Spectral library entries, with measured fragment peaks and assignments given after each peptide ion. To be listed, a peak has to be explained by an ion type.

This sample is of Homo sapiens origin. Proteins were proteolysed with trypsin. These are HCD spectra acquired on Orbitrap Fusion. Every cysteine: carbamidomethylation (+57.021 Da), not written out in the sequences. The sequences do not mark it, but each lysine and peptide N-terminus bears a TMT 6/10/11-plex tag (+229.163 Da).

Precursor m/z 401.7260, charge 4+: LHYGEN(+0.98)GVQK
101.071 8 imm(Q)
102.055 3 imm(E)
110.071 17 imm(H)
136.076 50 imm(Y)
187.071 6 int. GE
221.092 7 int. YG
230.170 34 cleaved tag
240.660 13 b2^2
244.156 13 y2-17^2
284.088 7 int. GEN(+0.98)-18
302.098 6 int. GEN(+0.98)
315.259 8 a1
322.192 10 b3^2
343.254 30 b1
350.134 3 int. YGE
350.703 31 b4^2
359.120 11 int. GEN(+0.98)G
359.249 3 y1-17
376.276 100 y1
415.224 27 b5^2
452.318 14 a2
463.732 7 b6-18^2
465.162 3 int. YGEN(+0.98)
472.738 26 b6^2
480.313 97 b2
487.308 62 y2-17
492.241 3 b7-18^2
501.248 42 b7^2
504.335 53 y2
615.383 6 a3
643.377 15 b3
700.399 9 b4
801.446 4 a5
829.442 9 b5
1001.491 6 b7
ID confidence: 98%

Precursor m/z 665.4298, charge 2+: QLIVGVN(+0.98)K
230.170 81 cleaved tag
330.234 20 a1
358.229 73 b1
376.276 100 y1
443.318 11 a2
471.313 74 b2
491.303 35 y2
556.402 9 a3
584.397 82 b3
590.373 10 y3
647.394 72 y4
656.423 10 prec-18^2
656.919 23 prec-17^2
683.466 49 b4
740.488 20 b5
746.462 70 y5
811.561 5 a6
839.556 19 b6
859.547 39 y6
954.584 38 b7
972.631 38 y7
ID confidence: 99%